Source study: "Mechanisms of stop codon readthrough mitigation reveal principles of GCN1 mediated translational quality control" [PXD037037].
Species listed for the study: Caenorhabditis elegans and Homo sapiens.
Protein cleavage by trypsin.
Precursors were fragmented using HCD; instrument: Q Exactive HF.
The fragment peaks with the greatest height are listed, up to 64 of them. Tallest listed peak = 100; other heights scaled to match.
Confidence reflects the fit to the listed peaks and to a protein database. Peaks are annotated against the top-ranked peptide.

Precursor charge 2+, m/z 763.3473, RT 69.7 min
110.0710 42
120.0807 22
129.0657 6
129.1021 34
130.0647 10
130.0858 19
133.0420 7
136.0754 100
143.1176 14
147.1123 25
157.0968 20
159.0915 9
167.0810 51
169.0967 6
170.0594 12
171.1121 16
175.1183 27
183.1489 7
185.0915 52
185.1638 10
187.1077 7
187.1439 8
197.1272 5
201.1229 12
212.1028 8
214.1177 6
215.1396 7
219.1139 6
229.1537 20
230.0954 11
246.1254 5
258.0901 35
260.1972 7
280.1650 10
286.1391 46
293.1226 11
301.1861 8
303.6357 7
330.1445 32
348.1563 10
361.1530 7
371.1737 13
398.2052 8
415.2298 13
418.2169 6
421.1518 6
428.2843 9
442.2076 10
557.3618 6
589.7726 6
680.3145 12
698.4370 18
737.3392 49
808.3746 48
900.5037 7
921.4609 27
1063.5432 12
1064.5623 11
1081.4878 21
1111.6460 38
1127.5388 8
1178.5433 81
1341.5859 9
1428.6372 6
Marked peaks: {"175.1183": "y1", "680.3145": "y5", "737.3392": "y6", "808.3746": "y7", "921.4609": "y8", "1081.4878": "y9", "1178.5433": "y10", "589.7726": "y10++", "1341.5859": "y11", "1428.6372": "y12", "185.0915": "b2", "348.1563": "b3", "167.0810": "b2-H2O", "330.1445": "b3-H2O", "157.0968": "a2", "129.0657": "int AG", "230.0954": "int PC[+57.0215]-CO", "258.0901": "int PC[+57.0215]", "371.1737": "int PC[+57.0215]L", "421.1518": "int YPC[+57.0215]", "442.2076": "int PC[+57.0215]LA", "120.0807": "F immonium", "133.0420": "C(cam) immonium", "136.0754": "Y immonium"}
Putative peptide: PSYPC[+57.0215]LAGPC[+57.0215]TFR (prob. 0.99)
Mods: carbamidomethylation on C5 and carbamidomethylation on C10
Chemical formula: C67H100N18O19S2
Calculated mass: 1524.6854 Da
Explained intensity: 56%
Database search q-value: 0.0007
Peptide ends: one end was not made by the enzyme
Residues whose order the peaks leave open: P9-F12